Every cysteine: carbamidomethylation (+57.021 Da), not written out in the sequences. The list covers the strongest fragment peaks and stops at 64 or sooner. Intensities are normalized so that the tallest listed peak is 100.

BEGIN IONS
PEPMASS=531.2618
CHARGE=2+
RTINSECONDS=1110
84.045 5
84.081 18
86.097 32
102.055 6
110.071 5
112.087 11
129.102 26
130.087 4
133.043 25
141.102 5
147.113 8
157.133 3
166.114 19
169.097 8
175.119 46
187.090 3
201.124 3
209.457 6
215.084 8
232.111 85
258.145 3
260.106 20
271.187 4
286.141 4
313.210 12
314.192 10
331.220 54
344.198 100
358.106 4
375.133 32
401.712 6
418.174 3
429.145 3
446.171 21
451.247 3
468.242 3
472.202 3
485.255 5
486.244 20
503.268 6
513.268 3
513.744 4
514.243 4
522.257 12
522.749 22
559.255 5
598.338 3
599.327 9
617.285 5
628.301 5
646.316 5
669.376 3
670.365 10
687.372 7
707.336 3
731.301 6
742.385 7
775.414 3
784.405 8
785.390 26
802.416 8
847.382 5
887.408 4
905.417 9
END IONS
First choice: CVDALGDRR (secure)
PTMs: only the fixed ones | Molecular formula: C41H72N16O15S | Monoisotopic mass: 1060.5084 Da | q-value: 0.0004 | Source protein: Complement component C9 (C9, A0A384C7Q7) | Measured neutral mass: 1060.509 Da | Residues the ladder does not order: G6-D7
Annotated peaks: y6++ at 344.198, a2 at 232.111, y2 at 331.220, y1 at 175.119, L/I immonium at 86.097, b3 at 375.133, y7-NH3 at 785.390, a1 at 133.043, precursor-NH3++ at 522.749, b4 at 446.171, y4-NH3 at 486.244, b2 at 260.106, y2-H2O at 313.210, precursor-H2O++ at 522.257, R-NH3 immonium at 112.087, y6-NH3 at 670.365, y2-NH3 at 314.192, y5-NH3 at 599.327, y7-H2O at 784.405, y7 at 802.416, y7++ at 401.712, y4 at 503.268, b7 at 731.301, b5 at 559.255, y4-H2O at 485.255, b8 at 887.408, internal-VDA at 286.141, y6-H2O at 669.376, y8++ at 451.247, y5-H2O at 598.338, a4 at 418.174

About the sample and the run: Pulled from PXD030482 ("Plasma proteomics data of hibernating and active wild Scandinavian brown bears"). Species sampled: Ursus arctos arctos. Recorded for this sample: material: blood plasma (EDTA); extract: 50K MWCO filter permeate. The peptides come from proteins digested with trypsin. Note that the data were acquired on Q Exactive HF with HCD fragmentation.